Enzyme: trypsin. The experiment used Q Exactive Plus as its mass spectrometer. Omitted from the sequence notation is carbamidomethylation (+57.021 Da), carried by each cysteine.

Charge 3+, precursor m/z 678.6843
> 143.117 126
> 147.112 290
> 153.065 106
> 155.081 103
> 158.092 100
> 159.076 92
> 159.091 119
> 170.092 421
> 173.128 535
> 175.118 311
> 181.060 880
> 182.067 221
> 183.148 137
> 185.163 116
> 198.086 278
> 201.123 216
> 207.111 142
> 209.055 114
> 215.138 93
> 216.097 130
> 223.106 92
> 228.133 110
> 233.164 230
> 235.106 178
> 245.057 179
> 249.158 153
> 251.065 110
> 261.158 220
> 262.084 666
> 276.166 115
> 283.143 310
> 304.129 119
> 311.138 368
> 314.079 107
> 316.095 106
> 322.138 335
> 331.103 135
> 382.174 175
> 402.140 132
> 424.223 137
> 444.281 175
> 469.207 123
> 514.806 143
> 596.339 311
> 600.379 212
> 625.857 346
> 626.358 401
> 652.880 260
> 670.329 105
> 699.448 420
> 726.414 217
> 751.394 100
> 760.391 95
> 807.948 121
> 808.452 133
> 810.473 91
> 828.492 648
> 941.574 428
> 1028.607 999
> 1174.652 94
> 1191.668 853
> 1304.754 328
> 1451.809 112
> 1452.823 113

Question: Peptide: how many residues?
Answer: Length: 17 residues.

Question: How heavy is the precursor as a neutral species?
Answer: (m/z − 1.00728) × 3 = 2033.031 Da.

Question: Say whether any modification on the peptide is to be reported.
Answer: Yep: oxidation on M2.

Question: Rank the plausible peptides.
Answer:
  NM(ox)SAYFLYSIEVRPTVK - very high, 99%

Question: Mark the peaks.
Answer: y9 (1028.607); y10 (1191.668); b2 (262.084); y7 (828.492); int. SI-CO (173.128); y8 (941.574); y6 (699.448); int. YF (311.138); int. SAY (322.138); y11 (1304.754); y10(2+) (596.339); int. YF-CO (283.143); y1 (147.112); b2-CH4SO (198.086); y11(2+) (652.880); int. FL-CO (233.164); int. FL (261.158); y12(2+) (726.414); int. SI (201.123); y5 (600.379); b2-NH3 (245.057); int. AY (235.106); int. AYF (382.174); y4 (444.281); y9(2+) (514.806); int. AY-CO (207.111); int. YFL (424.223); b3-H2O (331.103); y13(2+) iso1 (808.452); b4-H2O (402.140); int. SAYF (469.207); y13(2+) (807.948); int. SAY-H2O (304.129); y12 iso1 (1452.823); y12 (1451.809); y10-NH3 (1174.652); int. SA (159.076); y7-H2O (810.473)

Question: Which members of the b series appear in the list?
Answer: b2.

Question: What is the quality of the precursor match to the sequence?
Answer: The mass error is +0.9 ppm, as the calculated m/z is 678.6837.

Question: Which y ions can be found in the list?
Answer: y1, y4, y5, y6, y7, y8, y9, y10, y11, y12 and y13.

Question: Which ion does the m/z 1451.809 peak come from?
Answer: The ion at m/z 1451.809 is y12, corresponding to the last 12 residues (FLYSIEVRPTVK), charge 1+.